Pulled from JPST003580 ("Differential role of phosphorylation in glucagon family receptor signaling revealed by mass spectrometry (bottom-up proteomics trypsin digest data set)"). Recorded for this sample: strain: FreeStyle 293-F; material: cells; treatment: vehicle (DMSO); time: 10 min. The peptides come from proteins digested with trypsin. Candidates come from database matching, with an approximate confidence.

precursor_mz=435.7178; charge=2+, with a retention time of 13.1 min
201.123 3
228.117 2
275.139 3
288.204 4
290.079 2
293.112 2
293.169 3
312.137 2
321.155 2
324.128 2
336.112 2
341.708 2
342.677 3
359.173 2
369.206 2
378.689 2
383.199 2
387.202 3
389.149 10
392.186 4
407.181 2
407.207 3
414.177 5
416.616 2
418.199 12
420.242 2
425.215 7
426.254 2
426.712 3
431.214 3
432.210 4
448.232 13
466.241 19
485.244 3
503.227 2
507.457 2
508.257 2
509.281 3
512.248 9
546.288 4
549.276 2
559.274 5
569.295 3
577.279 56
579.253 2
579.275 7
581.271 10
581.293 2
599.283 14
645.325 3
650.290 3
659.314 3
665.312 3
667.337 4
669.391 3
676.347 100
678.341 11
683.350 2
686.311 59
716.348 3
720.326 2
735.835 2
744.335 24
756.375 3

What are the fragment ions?
288.204: y(2), 389.149: int(VEC[Carbamidomethyl]), 407.207: y(6)++, 426.712: prec-H2O++, 448.232: y(3), 577.279: y(4), 659.314: y(5)-NH3, 676.347: y(5)

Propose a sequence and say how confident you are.
GHVEC[Carbamidomethyl]LR
Confidence in the match: 99%
Probably co-isolated: SVSSSSYR (2+, m/z 436.71): 425.215: y(3), 512.248: y(4), 599.283: y(5), 686.311: y(6)